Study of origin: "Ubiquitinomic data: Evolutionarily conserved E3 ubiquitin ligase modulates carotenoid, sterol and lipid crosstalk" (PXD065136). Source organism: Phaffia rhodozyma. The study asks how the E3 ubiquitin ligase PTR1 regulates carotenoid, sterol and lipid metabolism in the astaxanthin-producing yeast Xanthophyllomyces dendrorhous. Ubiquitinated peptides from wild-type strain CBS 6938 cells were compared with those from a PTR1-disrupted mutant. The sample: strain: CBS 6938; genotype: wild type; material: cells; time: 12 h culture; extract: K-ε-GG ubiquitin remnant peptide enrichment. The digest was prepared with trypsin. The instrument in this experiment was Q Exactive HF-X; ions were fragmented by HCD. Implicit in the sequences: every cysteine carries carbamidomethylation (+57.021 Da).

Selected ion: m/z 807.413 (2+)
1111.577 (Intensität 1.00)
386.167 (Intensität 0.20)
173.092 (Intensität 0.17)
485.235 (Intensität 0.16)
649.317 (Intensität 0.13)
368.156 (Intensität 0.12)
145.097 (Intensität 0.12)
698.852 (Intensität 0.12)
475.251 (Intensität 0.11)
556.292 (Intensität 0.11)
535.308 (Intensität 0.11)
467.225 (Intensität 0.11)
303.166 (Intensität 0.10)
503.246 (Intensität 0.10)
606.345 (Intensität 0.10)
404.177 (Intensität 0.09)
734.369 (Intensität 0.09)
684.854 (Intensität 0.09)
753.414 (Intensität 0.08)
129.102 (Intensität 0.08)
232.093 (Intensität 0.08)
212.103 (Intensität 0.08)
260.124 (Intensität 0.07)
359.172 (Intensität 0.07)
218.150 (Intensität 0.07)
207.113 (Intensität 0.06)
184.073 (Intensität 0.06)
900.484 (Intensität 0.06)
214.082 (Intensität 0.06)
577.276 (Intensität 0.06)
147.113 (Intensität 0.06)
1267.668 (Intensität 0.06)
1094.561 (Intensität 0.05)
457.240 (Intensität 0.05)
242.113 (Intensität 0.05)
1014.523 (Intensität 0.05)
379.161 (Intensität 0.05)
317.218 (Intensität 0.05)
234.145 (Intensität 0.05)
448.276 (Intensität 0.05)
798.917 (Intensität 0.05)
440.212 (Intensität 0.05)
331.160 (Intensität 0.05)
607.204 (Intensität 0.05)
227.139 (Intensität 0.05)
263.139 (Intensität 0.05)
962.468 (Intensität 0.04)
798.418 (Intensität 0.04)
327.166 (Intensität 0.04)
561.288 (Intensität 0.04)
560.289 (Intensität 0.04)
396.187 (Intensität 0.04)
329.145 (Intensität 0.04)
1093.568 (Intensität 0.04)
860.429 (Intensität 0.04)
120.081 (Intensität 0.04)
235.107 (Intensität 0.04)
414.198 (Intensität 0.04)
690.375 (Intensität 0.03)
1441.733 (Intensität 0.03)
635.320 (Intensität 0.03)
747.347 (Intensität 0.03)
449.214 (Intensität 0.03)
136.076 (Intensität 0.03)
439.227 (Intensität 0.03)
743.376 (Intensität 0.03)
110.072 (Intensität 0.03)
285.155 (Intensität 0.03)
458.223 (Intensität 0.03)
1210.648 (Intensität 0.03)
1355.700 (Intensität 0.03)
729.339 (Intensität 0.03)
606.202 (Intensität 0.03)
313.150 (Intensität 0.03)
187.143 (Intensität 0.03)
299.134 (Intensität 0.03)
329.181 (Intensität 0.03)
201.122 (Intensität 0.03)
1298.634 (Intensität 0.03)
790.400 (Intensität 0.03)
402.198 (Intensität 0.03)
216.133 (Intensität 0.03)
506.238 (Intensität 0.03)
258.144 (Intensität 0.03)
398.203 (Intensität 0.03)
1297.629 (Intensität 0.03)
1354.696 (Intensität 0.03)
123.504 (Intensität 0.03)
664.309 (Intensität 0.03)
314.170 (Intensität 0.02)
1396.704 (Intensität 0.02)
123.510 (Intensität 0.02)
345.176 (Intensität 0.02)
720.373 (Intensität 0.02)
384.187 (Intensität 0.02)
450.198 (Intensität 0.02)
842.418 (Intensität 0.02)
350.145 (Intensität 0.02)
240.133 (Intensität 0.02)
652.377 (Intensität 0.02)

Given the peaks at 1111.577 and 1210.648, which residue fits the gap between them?
The observed gap, 99.071, agrees with the residue mass of valine (V), 99.068.

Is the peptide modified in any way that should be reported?
No, nothing to report.

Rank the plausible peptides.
{"TASSGVPNFFASTLSK": 0.99}

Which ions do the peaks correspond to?
147.113 (y1); 234.145 (y2); 448.276 (y4); 535.308 (y5); 606.345 (y6); 753.414 (y7); 900.484 (y8); 1014.523 (y9); 1111.577 (y10); 556.292 (y10++); 1210.648 (y11); 1267.668 (y12); 1354.696 (y13); 1441.733 (y14); 173.092 (b2); 260.124 (b3); 404.177 (b5); 503.246 (b6); 129.102 (y1-H2O); 216.133 (y2-H2O); 1093.568 (y10-H2O); 1094.561 (y10-NH3); 242.113 (b3-H2O); 329.145 (b4-H2O); 386.167 (b5-H2O); 485.235 (b6-H2O); 145.097 (a2); 475.251 (a6); 201.122 (internal-LS); 212.103 (internal-PN); 214.082 (internal-SSG-H2O); 232.093 (internal-SSG); 331.160 (internal-SSGV); 359.172 (internal-PNF); 506.238 (internal-PNFF); 577.276 (internal-PNFFA); 664.309 (internal-PNFFAS); 120.081 (imm F); 1355.700 (y13 13C)

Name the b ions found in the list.
b2, b3, b5 and b6.

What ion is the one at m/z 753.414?
m/z 753.414: y7, the last 7 residues (FASTLSK), charge 1+.

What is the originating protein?
Uncharacterized protein (A0A0F7SF53), residues 737 to 752.

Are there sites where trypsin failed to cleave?
Missed sites: 0.